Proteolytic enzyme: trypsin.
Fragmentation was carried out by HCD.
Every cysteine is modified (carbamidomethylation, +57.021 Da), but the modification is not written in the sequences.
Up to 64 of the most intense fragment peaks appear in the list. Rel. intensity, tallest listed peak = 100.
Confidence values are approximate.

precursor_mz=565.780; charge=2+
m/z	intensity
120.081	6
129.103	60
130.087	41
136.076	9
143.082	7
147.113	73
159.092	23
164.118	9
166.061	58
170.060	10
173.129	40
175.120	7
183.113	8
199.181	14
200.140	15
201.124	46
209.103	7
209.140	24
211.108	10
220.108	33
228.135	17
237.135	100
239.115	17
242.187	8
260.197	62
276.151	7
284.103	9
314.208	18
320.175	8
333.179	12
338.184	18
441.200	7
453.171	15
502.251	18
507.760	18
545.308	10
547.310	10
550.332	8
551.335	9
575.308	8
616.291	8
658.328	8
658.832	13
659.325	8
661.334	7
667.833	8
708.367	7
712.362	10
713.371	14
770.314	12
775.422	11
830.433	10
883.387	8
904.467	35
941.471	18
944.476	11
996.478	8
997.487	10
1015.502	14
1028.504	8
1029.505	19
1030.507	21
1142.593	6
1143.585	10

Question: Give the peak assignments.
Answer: 147.113 [y1], 276.151 [y2], 502.251 [y4], 616.291 [y5], 830.433 [y7], 944.476 [y8], 129.103 [y1-18], 130.087 [y1-17], 712.362 [y6-17], 284.103 [b2-17], 159.092 [immonium W]

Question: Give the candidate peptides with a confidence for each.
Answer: WNTLNPEEK
Estimated confidence: 99%
Apparently also in the isolation window: VHTVLISTQHAEDIK, charge 3, m/z 564.31; its peaks: 237.135 [b2], 260.197 [y2], 338.184 [b3], 550.332 [b5], 575.308 [y5], 941.471 [y8], 1028.504 [y9]